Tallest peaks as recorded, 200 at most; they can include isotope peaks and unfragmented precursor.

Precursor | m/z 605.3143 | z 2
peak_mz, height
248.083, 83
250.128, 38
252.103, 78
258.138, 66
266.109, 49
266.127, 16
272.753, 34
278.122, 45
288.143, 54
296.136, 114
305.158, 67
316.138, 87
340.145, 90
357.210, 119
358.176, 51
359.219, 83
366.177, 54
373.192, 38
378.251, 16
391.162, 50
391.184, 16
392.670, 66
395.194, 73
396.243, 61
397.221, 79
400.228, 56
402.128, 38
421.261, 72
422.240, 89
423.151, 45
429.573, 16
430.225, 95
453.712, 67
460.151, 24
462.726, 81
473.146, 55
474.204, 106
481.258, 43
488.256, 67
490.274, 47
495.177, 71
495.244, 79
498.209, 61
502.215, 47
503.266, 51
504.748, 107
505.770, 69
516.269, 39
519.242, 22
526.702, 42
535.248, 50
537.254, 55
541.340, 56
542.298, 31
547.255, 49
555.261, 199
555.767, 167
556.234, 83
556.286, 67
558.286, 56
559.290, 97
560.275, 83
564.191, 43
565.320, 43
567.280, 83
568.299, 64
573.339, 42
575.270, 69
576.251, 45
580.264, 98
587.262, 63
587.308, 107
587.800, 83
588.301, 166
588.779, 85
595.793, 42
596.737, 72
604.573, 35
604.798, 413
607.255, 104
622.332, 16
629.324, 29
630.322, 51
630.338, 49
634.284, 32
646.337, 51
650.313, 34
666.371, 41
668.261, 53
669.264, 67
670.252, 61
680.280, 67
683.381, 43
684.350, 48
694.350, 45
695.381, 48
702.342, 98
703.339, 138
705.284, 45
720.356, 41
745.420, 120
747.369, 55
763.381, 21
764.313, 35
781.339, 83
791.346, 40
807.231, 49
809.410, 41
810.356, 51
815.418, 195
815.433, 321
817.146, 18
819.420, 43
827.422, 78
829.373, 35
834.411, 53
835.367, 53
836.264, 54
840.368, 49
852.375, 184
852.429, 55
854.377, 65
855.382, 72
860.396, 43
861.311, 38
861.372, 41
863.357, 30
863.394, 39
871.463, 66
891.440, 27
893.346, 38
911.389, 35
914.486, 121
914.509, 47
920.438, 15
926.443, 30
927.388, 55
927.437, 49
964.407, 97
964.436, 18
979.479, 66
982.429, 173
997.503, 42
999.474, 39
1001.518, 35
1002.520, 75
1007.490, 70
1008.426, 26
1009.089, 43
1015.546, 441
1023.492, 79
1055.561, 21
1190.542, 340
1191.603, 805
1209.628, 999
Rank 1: GHTVIGSAGGPEK
Chance of being right: 90%
Formula: C51H84N16O18 | Precursor mass error: -0.7 ppm | Share of listed intensity explained: 20% | Bond coverage: 7 of 12 | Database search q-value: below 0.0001 | Source protein: NAD/NADH-dependent eicosanoid dehydrogenase (CCNA_02095, A0A0H3C864) | Location: 178-190 | Order not fixed by the main ion series: G1-H2, A8-G9, G10-K13
Explained peaks:
  278.122 b3-H2O
  296.136 b3
  430.225 y4
  490.274 b5-H2O
  558.286 y6
  565.320 b6
  568.299 y12-NH3(2+)
  702.342 y8
  815.433 y9
  819.420 b10-H2O
  914.486 y10
  1015.546 y11
  1209.628 precursor

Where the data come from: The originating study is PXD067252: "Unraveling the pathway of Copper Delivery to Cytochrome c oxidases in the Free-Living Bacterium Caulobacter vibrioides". Organism(s): Caulobacter vibrioides NA1000. Sample conditions: strain: NA1000; material: whole cells. Protein cleavage by trypsin. Spectra were acquired on timsTOF Pro.